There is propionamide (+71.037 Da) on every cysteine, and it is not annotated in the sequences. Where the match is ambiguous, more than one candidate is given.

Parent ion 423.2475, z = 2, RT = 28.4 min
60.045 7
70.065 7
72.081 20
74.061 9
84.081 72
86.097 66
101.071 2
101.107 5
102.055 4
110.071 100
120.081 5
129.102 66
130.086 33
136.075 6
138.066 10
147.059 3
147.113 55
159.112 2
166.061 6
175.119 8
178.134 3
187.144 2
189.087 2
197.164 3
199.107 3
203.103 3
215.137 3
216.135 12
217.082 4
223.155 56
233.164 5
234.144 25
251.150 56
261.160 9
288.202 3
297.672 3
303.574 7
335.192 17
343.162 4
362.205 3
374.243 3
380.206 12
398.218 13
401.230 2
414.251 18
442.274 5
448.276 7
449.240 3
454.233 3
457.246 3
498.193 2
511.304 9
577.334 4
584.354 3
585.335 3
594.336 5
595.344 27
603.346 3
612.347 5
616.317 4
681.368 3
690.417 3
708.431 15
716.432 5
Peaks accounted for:
m/z 60.045: imm S
m/z 74.061: imm T
m/z 84.081: imm K-NH3
m/z 86.097: imm L/I
m/z 101.107: imm K
m/z 110.071: imm H
m/z 120.081: imm F
m/z 129.102: y1-H2O
m/z 130.086: y1-NH3
m/z 147.113: y1
m/z 187.144: internal LT-CO
m/z 189.087: internal TS
m/z 215.137: internal LT
m/z 216.135: y2-H2O
m/z 223.155: a2
m/z 233.164: internal LF-CO
m/z 234.144: y2
m/z 251.150: b2
m/z 261.160: internal LF
m/z 297.672: b5-H2O²⁺
m/z 335.192: y3
m/z 362.205: internal FLT
m/z 374.243: internal LFL
m/z 380.206: b3-H2O
m/z 398.218: b3
m/z 448.276: y4
m/z 449.240: internal FLTS
m/z 511.304: b4
m/z 577.334: y5-H2O
m/z 584.354: a5
m/z 594.336: b5-H2O
m/z 595.344: y5
m/z 612.347: b5
m/z 681.368: b6-H2O
m/z 690.417: y6-H2O
m/z 708.431: y6
Rank 1: HLFLTSK (0.99)
Theoretical neutral mass: 844.4807 Da
Bonds covered: 6 of 6
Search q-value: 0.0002
Source protein: Obg-like ATPase 1 (OLA1, Q2HJ33)
Taxon: Bos taurus
Precursor neutral mass: 844.480 Da

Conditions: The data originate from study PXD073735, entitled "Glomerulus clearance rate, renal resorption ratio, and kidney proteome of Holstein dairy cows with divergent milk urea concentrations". The sample was obtained from Bos taurus. Proteolysis: trypsin. Run on Q Exactive HF.